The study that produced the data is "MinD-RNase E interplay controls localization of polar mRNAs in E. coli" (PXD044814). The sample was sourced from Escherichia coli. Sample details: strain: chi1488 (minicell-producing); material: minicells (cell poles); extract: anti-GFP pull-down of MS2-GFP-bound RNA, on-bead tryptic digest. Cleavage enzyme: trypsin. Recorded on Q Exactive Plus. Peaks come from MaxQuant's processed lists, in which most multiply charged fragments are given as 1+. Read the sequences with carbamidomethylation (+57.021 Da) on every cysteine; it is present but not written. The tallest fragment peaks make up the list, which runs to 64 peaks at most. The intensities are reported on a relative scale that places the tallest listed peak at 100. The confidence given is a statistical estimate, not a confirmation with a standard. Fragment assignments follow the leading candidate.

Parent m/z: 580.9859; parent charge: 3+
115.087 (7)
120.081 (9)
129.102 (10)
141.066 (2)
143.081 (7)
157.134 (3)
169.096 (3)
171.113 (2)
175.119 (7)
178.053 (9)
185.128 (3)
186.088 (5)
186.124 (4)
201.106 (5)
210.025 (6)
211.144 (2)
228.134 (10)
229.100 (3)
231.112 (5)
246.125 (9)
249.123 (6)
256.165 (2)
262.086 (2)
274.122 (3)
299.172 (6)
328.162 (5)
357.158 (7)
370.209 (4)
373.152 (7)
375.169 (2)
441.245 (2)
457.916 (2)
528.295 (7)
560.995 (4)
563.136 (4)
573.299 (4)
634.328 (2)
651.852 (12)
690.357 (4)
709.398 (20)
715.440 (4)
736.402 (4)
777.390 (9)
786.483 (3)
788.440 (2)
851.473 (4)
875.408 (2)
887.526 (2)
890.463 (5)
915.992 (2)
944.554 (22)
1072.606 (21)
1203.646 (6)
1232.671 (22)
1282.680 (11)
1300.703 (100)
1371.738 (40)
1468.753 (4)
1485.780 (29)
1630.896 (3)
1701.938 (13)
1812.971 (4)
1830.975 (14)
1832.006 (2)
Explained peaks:
m/z 115.087: a2
m/z 143.081: b2
m/z 157.134: internal AI-CO
m/z 169.096: internal AP
m/z 175.119: y1
m/z 185.128: internal AI
m/z 186.088: internal NA
m/z 201.106: internal PM-CO
m/z 228.134: internal IN
m/z 229.100: internal PM
m/z 256.165: b3
m/z 299.172: internal AIN
m/z 357.158: internal PMQ
m/z 370.209: b4
m/z 441.245: b5
m/z 528.295: y10-NH3++
m/z 715.440: y6
m/z 786.483: y7
m/z 887.526: y8
m/z 944.554: y9
m/z 1072.606: y10
m/z 1203.646: y11
m/z 1282.680: y12-H2O
m/z 1300.703: y12
m/z 1371.738: y13
m/z 1468.753: y14-NH3
m/z 1485.780: y14
Best match: AAINAPMQGTAADIIKR (99%)
Elemental formula: C74H129N23O23S
Monoisotopic mass: 1739.9352 Da
Mass error: +0.4 ppm
Bonds covered: 11 of 16
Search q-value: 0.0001
Protein match: DNA polymerase I (polA, P00582)
Residues: 842-858
Observed mass: 1739.936 Da